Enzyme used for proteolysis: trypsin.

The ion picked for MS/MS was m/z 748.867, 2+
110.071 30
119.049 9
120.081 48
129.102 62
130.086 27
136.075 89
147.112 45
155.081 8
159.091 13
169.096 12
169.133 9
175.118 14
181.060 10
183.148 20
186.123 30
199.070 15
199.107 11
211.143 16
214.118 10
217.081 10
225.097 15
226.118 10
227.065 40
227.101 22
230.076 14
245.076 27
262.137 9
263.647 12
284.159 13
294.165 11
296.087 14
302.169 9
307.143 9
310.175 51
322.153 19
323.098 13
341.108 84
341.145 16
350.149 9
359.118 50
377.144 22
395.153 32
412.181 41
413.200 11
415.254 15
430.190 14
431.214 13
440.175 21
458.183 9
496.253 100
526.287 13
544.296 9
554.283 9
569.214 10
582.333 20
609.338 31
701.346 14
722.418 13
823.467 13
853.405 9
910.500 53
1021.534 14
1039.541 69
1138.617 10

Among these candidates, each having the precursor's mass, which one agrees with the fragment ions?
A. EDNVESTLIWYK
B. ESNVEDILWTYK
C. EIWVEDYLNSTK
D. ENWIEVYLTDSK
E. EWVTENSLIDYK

A
How many b and y ions does each candidate match? 12 for A, 5 for B, 1 for C, 1 for D and 2 for E.

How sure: 0.99
Peak labels: y1 = 147.112 | y2 = 310.175 | y3 = 496.253 | y4 = 609.338 | y5 = 722.418 | y6 = 823.467 | y7 = 910.500 | y8 = 1039.541 | y9 = 1138.617 | b2 = 245.076 | b3 = 359.118 | b4 = 458.183 | y1-H2O = 129.102 | y1-NH3 = 130.086 | y8-H2O = 1021.534 | b2-H2O = 227.065 | b3-H2O = 341.108 | b4-H2O = 440.175 | b5-H2O = 569.214 | a2 = 217.081 | a4 = 430.190 | internal-NV-CO = 186.123 | internal-NV = 214.118 | internal-DN = 230.076 | internal-STL-H2O = 284.159 | internal-STL = 302.169 | internal-WY-CO = 322.153 | internal-WY = 350.149 | internal-STLI = 415.254 | internal-ESTL = 431.214 | Imm-Y = 136.075 | Imm-W = 159.091